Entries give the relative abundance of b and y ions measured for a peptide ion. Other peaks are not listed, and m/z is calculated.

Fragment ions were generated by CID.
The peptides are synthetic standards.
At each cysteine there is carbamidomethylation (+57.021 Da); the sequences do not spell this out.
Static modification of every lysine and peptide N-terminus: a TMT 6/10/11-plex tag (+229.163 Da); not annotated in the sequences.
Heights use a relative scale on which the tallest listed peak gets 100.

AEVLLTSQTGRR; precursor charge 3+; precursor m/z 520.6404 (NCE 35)
(175.119,14) = y1
(301.207,8) = b1
(309.178,5) = y5++
(352.694,14) = y6++
(388.242,8) = y3
(403.217,24) = y7++
(430.250,16) = b2
(459.759,11) = y8++
(489.289,38) = y4
(516.301,19) = y9++
(529.318,35) = b3
(565.836,43) = y10++
(617.348,16) = y5
(630.357,14) = y11++
(642.402,100) = b4
(693.401,78) = b11++
(704.380,19) = y6
(755.486,35) = b5
(805.427,5) = y7
(856.534,8) = b6
(943.566,3) = b7

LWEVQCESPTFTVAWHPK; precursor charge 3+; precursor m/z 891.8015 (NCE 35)
(305.697,4) = y3++
(343.254,4) = b1
(376.276,14) = y1
(398.737,4) = y4++
(434.256,2) = y5++
(473.328,100) = y2
(483.790,3) = y6++
(529.334,7) = b2
(534.314,1) = y7++
(607.848,2) = y8++
(610.387,24) = y3
(658.376,21) = b3
(706.898,8) = y10++
(750.414,7) = y11++
(757.445,23) = b4
(796.467,20) = y4
(814.935,2) = y12++
(867.504,26) = y5
(885.503,3) = b5
(894.951,8) = y13++
(958.980,3) = y14++
(966.572,11) = y6
(1008.514,7) = y15++
(1045.534,7) = b6
(1067.620,8) = y7
(1073.035,5) = y16++
(1101.038,39) = b16++
(1166.075,8) = y17++
(1174.576,26) = b7
(1214.688,3) = y8
(1261.608,45) = b8
(1315.736,1) = y9
(1412.789,3) = y10
(1459.709,3) = b10
(1499.821,1) = y11
(1606.777,2) = b11
(1788.894,2) = y13
(1806.893,2) = b13
(1877.931,4) = b14

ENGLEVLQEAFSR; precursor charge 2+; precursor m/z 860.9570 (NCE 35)
(262.151,1) = y2
(359.213,22) = b1
(409.219,5) = y3
(473.256,17) = b2
(480.257,52) = y4
(530.277,23) = b3
(609.299,14) = y5
(643.361,33) = b4
(737.358,22) = y6
(772.404,100) = b5
(850.442,14) = y7
(871.472,61) = b6
(949.510,56) = y8
(984.556,51) = b7
(1078.553,36) = y9
(1112.615,30) = b8
(1191.637,12) = y10
(1241.657,46) = b9
(1248.658,30) = y11
(1312.695,19) = b10
(1362.701,44) = y12
(1459.763,9) = b11
(1546.795,15) = b12

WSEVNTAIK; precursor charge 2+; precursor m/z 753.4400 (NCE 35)
(331.226,3) = y4++
(376.276,86) = y1
(388.247,15) = y5++
(416.250,37) = b1
(489.360,44) = y2
(502.303,2) = y7++
(503.282,21) = b2
(560.397,34) = y3
(632.324,87) = b3
(661.445,33) = y4
(731.393,76) = b4
(775.488,59) = y5
(845.435,37) = b5
(874.556,67) = y6
(946.483,30) = b6
(1003.599,29) = y7
(1017.520,60) = b7
(1090.631,100) = y8
(1130.604,73) = b8